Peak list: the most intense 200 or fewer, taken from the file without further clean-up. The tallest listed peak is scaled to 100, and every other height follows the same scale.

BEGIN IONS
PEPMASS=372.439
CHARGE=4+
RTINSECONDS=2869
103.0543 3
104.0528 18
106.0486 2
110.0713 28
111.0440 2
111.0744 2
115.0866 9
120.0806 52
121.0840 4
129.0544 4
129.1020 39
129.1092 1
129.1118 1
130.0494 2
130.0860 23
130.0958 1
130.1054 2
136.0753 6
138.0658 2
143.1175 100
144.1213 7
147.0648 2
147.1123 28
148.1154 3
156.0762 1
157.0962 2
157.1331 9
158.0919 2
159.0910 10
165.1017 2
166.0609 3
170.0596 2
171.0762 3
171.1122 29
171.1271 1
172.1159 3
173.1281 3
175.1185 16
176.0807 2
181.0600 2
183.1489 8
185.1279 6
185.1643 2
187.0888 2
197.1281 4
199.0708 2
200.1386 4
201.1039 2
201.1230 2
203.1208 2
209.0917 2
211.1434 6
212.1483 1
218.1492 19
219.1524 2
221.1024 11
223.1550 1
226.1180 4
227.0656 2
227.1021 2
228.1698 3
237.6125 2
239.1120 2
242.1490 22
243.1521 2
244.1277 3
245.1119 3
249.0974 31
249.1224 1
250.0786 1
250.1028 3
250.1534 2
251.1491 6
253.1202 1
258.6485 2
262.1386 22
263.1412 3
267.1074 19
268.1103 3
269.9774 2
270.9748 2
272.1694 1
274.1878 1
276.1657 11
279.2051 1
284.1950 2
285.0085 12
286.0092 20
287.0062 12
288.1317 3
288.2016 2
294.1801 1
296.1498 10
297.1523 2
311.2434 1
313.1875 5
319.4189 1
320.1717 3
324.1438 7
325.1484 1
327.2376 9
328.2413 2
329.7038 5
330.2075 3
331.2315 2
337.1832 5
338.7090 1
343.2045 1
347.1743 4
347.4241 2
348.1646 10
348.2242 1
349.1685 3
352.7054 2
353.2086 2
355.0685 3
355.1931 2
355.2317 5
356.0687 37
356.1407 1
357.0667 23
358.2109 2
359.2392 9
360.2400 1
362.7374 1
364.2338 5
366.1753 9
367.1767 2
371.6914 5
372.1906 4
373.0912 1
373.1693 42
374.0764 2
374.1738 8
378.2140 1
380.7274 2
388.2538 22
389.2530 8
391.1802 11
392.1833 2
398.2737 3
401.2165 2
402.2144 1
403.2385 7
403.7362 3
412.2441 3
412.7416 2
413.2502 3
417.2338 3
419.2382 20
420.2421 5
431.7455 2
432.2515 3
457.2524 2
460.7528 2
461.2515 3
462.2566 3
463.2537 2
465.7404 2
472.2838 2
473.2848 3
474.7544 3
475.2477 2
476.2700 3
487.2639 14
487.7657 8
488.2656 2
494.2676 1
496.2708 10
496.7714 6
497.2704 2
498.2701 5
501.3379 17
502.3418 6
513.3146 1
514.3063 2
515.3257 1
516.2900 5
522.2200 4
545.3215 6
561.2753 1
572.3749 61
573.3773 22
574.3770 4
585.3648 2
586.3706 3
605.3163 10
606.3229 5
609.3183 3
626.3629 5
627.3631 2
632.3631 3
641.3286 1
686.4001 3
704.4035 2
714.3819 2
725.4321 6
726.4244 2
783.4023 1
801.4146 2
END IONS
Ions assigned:
| m/z | ion |
|---|---|
| 147.1123 | y1 +K |
| 262.1386 | y2 +D |
| 391.1802 | y3 +E |
| 522.2200 | y4 +M |
| 267.1074 | b2 +EH |
| 366.1753 | b3 +V |
| 494.2676 | b4 +K |
| 704.4035 | b6 +PL |
| 352.7054 | b6 2+ |
| 129.1020 | y1-H2O |
| 130.0860 | y1-NH3 |
| 244.1277 | y2-H2O |
| 245.1119 | y2-NH3 |
| 373.1693 | y3-H2O |
| 187.0888 | y3-H2O 2+ |
| 249.0974 | b2-H2O |
| 348.1646 | b3-H2O |
| 686.4001 | b6-H2O |
| 417.2338 | b7-H2O 2+ |
| 239.1120 | a2 |
| 358.2109 | internal-PLF |
| 104.0528 | imm(M) |
| 110.0713 | imm(H) |
| 120.0806 | imm(F) |
| 111.0744 | imm(H) M+1 |
| 121.0840 | imm(F) M+1 |
| 148.1154 | y1 M+1 |
| 250.1028 | b2-H2O M+1 |
| 263.1412 | y2 M+1 |
| 268.1103 | b2 M+1 |
| 349.1685 | b3-H2O M+1 |
| 367.1767 | b3 M+1 |
| 374.1738 | y3-H2O M+1 |
| 392.1833 | y3 M+1 |
Sequence: EHVKPLFNMEDK
Match probability: 99%
Runners-up: nothing close
PTMs: none | Molecular formula: C66H103N17O20S | Monoisotopic mass: 1485.7286 Da | Intensity explained: 30% | Bond coverage: 8 of 11 | Source protein: Bleomycin hydrolase (BLMH, Q13867) | Protein positions: 256-267 | Residues whose order the peaks leave open: E1-H2, P5-L6, F7-N8
Probably co-isolated: GLALGIAK/2 at m/z 371.74, with b2 171.1122, y2 218.1492, b3 242.1490, y3 331.2315, b4 355.2317, y4 388.2538, y5 501.3379, y6 572.3749

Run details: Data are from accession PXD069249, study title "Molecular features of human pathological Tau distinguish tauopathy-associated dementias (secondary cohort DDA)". Taxonomy: Homo sapiens. Conditions of this sample: material: brain tissue, Brodmann area 39; extract: sarkosyl-insoluble fraction; clinical group: progressive supranuclear palsy. The protease here was trypsin. The instrument was Q Exactive HF, and the fragmentation method was HCD.